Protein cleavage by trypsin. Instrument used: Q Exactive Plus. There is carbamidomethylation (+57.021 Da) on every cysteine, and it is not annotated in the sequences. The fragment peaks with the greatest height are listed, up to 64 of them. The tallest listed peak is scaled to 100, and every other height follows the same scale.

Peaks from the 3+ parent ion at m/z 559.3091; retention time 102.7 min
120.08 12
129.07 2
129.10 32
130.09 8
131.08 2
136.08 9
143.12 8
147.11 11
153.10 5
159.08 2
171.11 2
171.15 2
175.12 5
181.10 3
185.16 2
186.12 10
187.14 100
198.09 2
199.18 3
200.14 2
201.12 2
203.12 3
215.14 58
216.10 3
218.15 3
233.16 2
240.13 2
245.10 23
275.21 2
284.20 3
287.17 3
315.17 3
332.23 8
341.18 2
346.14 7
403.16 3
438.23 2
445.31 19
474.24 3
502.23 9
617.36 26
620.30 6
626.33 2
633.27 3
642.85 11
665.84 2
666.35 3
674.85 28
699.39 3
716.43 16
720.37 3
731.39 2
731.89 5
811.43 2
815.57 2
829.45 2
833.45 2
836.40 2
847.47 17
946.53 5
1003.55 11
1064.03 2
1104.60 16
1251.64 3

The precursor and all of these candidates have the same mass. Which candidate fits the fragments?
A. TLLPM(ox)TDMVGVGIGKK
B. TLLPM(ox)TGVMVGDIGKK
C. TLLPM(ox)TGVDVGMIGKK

Candidate B. Ion matches (b and y): 11 for A, 16 for B and 14 for C.

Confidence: very high, 99%
Fragment annotation: y1-18 (129.10), y1-17 (130.09), internal-TG-28 (131.08), internal-IG-28 (143.12), y1 (147.11), internal-TG (159.08), internal-IG (171.11), internal-GK (186.12), a2 (187.14), b2 (215.14), internal-PM(ox) (245.10), y2 (275.21), y3 (332.23), internal-PM(ox)T (346.14), internal-PM(ox)TG (403.16), y4 (445.31), internal-PM(ox)TGV (502.23), y6 (617.36), y12(2+) (626.33), internal-PM(ox)TGVM (633.27), y13-64(2+) (642.85), y13-18(2+) (665.84), y13(2+) (674.85), y7 (716.43), y14(2+) (731.39), b8-18 (811.43), b8 (829.45), y8 (847.47), y9 (946.53), y10 (1003.55), y11 (1104.60), y12 (1251.64)